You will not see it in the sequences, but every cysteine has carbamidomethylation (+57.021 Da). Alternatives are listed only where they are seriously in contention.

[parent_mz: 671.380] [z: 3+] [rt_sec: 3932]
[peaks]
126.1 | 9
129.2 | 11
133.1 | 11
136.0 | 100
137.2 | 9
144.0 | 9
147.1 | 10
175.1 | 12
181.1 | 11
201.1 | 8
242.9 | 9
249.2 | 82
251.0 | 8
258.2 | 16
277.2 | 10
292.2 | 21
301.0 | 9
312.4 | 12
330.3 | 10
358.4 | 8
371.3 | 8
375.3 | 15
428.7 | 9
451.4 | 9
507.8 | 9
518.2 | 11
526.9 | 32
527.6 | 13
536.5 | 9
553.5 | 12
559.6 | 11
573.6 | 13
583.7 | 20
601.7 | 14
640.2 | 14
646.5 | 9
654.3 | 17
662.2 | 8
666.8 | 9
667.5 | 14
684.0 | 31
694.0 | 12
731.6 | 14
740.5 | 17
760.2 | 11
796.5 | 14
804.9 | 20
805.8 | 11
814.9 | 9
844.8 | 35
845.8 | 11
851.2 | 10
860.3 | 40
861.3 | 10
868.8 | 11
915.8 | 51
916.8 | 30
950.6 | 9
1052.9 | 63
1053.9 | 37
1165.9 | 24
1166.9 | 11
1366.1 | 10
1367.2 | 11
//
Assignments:
601.7  y5
844.8  y7
915.8  y8
1052.9  y9
526.9  y9++
1165.9  y10
583.7  y10++
640.2  y11++
1366.1  y12
804.9  y14++
868.8  y15++
358.4  y3-NH3
518.2  y9-H2O++
845.8  y7 iso1
916.8  y8 iso1
1053.9  y9 iso1
1166.9  y10 iso1
Top candidate: LYQELSLLHANELLLSR, 99%
Modifications: none; Theoretical neutral mass: 2011.1102 Da; Explained intensity: 36%; Cleavages seen: 9 of 16; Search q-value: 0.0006; Observed mass: 2011.118 Da; Order taken from the database: L1-Y2, E4-L5, N11-E12, L13-R17

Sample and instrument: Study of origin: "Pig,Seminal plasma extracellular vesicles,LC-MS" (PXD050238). The material is from Sus scrofa domesticus. The sample: strain: Yorkshire; material: seminal plasma extracellular vesicles; extract: ultracentrifugation-isolated vesicles, urea lysis, FASP trypsin digest. Digest: trypsin. MS2 spectra: HCD, acquired on Orbitrap Fusion. Low-resolution MS/MS; allow 0.5 m/z on fragment masses.